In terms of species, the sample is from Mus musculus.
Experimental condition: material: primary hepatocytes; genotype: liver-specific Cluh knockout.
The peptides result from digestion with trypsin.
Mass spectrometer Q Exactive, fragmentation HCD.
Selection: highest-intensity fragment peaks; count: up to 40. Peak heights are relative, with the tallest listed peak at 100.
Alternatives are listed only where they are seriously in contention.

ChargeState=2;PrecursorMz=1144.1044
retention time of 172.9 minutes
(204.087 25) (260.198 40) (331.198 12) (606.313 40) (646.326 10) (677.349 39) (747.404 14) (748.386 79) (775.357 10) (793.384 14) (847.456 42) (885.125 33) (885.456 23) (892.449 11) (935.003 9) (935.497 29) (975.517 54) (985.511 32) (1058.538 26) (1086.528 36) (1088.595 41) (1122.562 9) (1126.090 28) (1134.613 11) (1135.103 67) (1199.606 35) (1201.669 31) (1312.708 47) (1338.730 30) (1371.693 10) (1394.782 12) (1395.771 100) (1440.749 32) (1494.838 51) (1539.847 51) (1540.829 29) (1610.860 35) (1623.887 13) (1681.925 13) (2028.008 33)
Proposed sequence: VAFTGSTEVGHLIQVAAGSSN(+0.98)LK (prob. 0.98)
Elemental formula: C100H163N27O34
Monoisotopic mass: 2286.1856 Da
Error: +3.8 ppm
Intensity explained: 81%
Bond coverage: 14 of 22
Protein match: Aldehyde dehydrogenase, mitochondrial (Aldh2, P47738)
Protein positions: 260-282
Order not shown by the fragments: V1-F3, G5-T7, G18-N21, L22-K23
Peak assignments: 260.20 [y2], 606.31 [y6], 646.33 [b7-H2O], 677.35 [y7], 748.39 [y8], 775.36 [b8-H2O], 793.38 [b8], 847.46 [y9], 892.45 [b9], 935.00 [y19²⁺], 975.52 [y10], 985.51 [y20²⁺], 1058.54 [a11], 1086.53 [b11], 1088.60 [y11], 1135.10 [prec-H2O²⁺], 1199.61 [b12], 1201.67 [y12], 1312.71 [b13], 1338.73 [y13], 1395.77 [y14], 1440.75 [b14], 1494.84 [y15], 1539.85 [b15], 1610.86 [b16], 1623.89 [y16], 1681.93 [b17], 2028.01 [b21]